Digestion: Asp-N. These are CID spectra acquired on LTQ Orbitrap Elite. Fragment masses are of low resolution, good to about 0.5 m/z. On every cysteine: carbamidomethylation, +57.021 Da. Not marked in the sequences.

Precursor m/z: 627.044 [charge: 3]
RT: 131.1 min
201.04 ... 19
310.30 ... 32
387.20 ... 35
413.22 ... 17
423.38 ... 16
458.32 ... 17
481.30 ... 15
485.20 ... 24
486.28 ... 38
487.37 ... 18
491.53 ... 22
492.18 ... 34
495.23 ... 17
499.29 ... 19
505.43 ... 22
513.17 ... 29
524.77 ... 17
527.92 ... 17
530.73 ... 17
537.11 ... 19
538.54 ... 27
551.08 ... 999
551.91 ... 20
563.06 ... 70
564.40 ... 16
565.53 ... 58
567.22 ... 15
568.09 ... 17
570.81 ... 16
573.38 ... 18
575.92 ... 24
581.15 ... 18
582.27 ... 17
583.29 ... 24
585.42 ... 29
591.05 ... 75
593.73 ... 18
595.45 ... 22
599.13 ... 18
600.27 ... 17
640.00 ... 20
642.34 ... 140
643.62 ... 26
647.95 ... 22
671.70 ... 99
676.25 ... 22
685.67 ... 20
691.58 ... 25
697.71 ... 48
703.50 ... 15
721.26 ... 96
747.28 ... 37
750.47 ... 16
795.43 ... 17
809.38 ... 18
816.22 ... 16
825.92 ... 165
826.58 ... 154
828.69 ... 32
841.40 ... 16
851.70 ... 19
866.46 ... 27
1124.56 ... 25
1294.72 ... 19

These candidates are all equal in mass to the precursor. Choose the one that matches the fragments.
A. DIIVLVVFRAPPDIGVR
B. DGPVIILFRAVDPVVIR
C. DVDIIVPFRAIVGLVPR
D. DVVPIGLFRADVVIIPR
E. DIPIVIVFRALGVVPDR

E (DIPIVIVFRALGVVPDR). b and y ions with a match: 4 for A, 8 for B, 4 for C, 7 for D and 19 for E.

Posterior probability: 99%
Labelled peaks: 387.20 y(3), 486.28 y(4), 585.42 y(5), 642.34 y(6), 826.58 y(8), 492.18 y(9)²⁺, 565.53 y(10)²⁺, 671.70 y(12)²⁺, 721.26 y(13)²⁺, 825.92 y(15)²⁺, 551.08 y(15)³⁺, 538.54 b(5), 1124.56 b(10), 563.06 b(10)²⁺, 647.95 b(12)²⁺, 697.71 b(13)²⁺, 747.28 b(14)²⁺